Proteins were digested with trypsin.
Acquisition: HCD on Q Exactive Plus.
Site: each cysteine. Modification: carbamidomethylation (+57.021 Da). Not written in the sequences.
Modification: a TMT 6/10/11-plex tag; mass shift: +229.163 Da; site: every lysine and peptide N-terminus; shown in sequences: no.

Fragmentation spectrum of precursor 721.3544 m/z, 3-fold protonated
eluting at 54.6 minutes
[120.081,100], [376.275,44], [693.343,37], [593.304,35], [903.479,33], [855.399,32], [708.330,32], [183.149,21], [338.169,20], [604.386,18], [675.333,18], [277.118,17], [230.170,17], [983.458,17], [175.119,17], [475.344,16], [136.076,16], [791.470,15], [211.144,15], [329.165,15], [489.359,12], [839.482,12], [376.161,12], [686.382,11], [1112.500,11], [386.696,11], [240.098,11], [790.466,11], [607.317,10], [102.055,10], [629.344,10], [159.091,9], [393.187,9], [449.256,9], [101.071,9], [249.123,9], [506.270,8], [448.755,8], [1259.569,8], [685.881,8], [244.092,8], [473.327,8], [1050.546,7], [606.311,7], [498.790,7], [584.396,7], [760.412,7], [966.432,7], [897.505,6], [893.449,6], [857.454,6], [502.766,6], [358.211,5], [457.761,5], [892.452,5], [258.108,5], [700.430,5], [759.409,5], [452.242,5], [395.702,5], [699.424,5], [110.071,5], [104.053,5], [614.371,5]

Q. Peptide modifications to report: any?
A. Yes. Reportable: oxidation on M1 and dioxidation on W14.

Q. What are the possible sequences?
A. M[Oxidation]QTSPLFEQFDSLW[Dioxidation]R, 0.90

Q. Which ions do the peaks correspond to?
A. 175.12 = y1 +R; 393.19 = y2 +W[Dioxidation]; 506.27 = y3 +L; 593.30 = y4 +S; 708.33 = y5 +D; 855.40 = y6 +F; 983.46 = y7 +Q; 1112.50 = y8 +E; 1259.57 = y9 +F; 606.31 = b3 +M[Oxidation]QT; 693.34 = b4 +S; 903.48 = b6 +PL; 1050.55 = b7 +F; 376.16 = y2-NH3; 966.43 = y7-NH3; 629.34 = b4-CH4SO; 675.33 = b4-H2O; 839.48 = b6-CH4SO; 183.15 = internal PL-CO; 211.14 = internal PL; 240.10 = internal EQ-H2O; 249.12 = internal FE-CO; 258.11 = internal EQ; 277.12 = internal FE; 358.21 = internal PLF; 101.07 = imm. Q; 102.06 = imm. E; 104.05 = imm. M; 120.08 = imm. F; 159.09 = imm. W; 230.17 = intact tag